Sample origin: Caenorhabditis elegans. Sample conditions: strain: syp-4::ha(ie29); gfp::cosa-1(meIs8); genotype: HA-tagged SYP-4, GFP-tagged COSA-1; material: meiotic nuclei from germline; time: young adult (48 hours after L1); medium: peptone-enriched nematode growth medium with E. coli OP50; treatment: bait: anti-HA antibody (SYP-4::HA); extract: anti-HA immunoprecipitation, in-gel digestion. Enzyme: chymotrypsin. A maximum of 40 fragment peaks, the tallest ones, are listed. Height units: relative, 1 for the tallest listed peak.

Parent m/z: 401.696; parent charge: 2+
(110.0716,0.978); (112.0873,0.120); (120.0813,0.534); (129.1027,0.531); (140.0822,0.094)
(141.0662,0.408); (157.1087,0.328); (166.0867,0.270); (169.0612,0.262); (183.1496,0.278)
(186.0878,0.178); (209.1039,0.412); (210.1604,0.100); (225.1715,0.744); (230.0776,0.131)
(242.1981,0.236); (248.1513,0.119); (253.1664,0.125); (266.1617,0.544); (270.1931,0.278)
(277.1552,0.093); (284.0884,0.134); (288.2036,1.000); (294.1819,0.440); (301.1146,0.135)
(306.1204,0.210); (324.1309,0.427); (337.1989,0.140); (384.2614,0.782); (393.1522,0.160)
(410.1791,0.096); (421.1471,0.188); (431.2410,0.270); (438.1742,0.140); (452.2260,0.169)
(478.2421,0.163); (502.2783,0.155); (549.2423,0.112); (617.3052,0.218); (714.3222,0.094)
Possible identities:
  ANDAHKF (prob. 0.99)
Chemical formula: C35H51N11O11
Backbone bonds with an ion: 5 of 6
Protein's organism: Caenorhabditis elegans
Precursor neutral mass: 801.377 Da
Cleavage: one end was not made by the enzyme
Peak assignments: 166.09 is y1, 294.18 is y2, 431.24 is y3, 502.28 is y4, 617.31 is y5, 186.09 is b2, 301.11 is b3, 277.16 is y2-NH3, 714.32 is y6-NH3, 169.06 is b2-NH3, 284.09 is b3-NH3, 324.13 is internal-DAH, 337.20 is internal-AHK, 438.17 is internal-NDAH, 452.23 is internal-DAHK, 110.07 is imm(H), 120.08 is imm(F)